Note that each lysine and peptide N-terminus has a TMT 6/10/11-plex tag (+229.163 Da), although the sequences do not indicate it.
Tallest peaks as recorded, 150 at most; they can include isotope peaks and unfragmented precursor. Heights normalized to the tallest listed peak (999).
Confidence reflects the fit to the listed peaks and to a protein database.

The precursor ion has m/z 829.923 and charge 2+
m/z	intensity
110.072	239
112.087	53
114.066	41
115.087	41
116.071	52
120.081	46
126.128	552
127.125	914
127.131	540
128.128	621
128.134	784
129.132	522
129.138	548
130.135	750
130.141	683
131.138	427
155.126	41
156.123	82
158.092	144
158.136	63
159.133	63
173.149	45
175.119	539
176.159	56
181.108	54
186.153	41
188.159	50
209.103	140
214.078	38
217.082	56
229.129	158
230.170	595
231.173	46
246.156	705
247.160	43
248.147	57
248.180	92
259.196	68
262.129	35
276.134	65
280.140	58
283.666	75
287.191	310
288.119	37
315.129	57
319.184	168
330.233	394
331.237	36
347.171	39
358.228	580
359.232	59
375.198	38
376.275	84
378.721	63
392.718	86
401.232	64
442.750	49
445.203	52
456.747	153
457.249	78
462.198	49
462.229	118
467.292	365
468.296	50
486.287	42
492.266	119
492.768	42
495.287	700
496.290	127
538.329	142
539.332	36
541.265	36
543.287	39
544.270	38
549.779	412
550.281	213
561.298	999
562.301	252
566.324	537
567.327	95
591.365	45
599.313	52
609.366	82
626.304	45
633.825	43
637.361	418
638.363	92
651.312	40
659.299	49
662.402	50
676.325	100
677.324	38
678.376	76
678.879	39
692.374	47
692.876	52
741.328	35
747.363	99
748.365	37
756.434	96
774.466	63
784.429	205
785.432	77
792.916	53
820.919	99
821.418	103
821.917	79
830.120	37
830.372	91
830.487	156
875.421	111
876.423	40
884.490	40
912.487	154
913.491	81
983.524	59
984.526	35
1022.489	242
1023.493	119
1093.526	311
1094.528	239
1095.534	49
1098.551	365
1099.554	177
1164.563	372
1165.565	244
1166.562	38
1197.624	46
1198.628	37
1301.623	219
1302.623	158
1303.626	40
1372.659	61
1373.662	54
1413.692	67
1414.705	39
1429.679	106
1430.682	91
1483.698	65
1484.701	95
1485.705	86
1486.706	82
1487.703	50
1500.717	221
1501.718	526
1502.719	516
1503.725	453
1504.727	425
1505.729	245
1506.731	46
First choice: GAHAAFQADVSEAR
Estimated confidence: 99%
Modifications: only the fixed ones | Molecular formula: C68[13C]4H112N21[15N]O23 | Calculated mass: 1657.8375 Da | Share of listed intensity explained: 80% | Backbone bonds with an ion: 13 of 13
Identified fragments: 175.12 (y1), 246.16 (y2), 375.20 (y3), 462.23 (y4), 561.30 (y5), 676.33 (y6), 747.36 (y7), 875.42 (y8), 1022.49 (y9), 1093.53 (y10), 1164.56 (y11), 1301.62 (y12), 651.31 (y12++), 1372.66 (y13), 287.19 (b1), 358.23 (b2), 495.29 (b3), 566.32 (b4), 637.36 (b5), 784.43 (b6), 912.49 (b7), 456.75 (b7++), 983.52 (b8), 492.27 (b8++), 1098.55 (b9), 549.78 (b9++), 1197.62 (b10), 599.31 (b10++), 1413.69 (b12), 158.09 (y1-NH3), 229.13 (y2-NH3), 445.20 (y4-NH3), 543.29 (y5-H2O), 544.27 (y5-NH3), 659.30 (y6-NH3), 541.27 (b9-NH3++), 633.83 (b11-H2O++), 259.20 (a1), 330.23 (a2), 467.29 (a3), 538.33 (a4), 609.37 (a5), 756.43 (a6), 884.49 (a7), 820.92 (parent-H2O++), 181.11 (internal-AH-CO), 209.10 (internal-AH), 217.08 (internal-SE), 276.13 (internal-FQ), 280.14 (internal-AHA), 288.12 (internal-SEA), 315.13 (internal-QAD), 347.17 (internal-AFQ), 462.20 (internal-FQAD), 110.07 (Imm-H), 112.09 (Imm-R-NH3), 120.08 (Imm-F), 230.17 (intact tag), 126.13 (tag reporter), 127.13 (tag reporter), 127.13 (tag reporter), 128.13 (tag reporter), 128.13 (tag reporter), 129.13 (tag reporter), 129.14 (tag reporter), 130.14 (tag reporter), 130.14 (tag reporter), 131.14 (tag reporter), 231.17 (intact tag isotope), 247.16 (y2 isotope), 331.24 (a2 isotope), 359.23 (b2 isotope), 457.25 (b7++ isotope), 468.30 (a3 isotope), 492.77 (b8++ isotope), 496.29 (b3 isotope), 539.33 (a4 isotope), 550.28 (b9++ isotope), 562.30 (y5 isotope), 567.33 (b4 isotope), 638.36 (b5 isotope), 677.32 (y6 isotope), 748.37 (y7 isotope), 785.43 (b6 isotope), 821.42 (parent-H2O++ isotope), 821.92 (parent-H2O++ 2nd isotope), 876.42 (y8 isotope), 913.49 (b7 isotope), 984.53 (b8 isotope), 1023.49 (y9 isotope), 1094.53 (y10 isotope), 1095.53 (y10 2nd isotope), 1099.55 (b9 isotope), 1165.57 (y11 isotope), 1166.56 (y11 2nd isotope), 1198.63 (b10 isotope), 1302.62 (y12 isotope), 1303.63 (y12 2nd isotope), 1373.66 (y13 isotope), 1414.71 (b12 isotope)

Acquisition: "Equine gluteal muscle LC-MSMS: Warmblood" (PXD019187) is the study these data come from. Material from Equus caballus was analysed. Sample details: strain: Warmblood; material: gluteus medius muscle; mixed groups: myofibrillar myopathy and control horses in one TMT10 set; extract: RIPA buffer protein extract, tryptic peptides. The digest was prepared with trypsin. Note that the instrument was Q Exactive HF.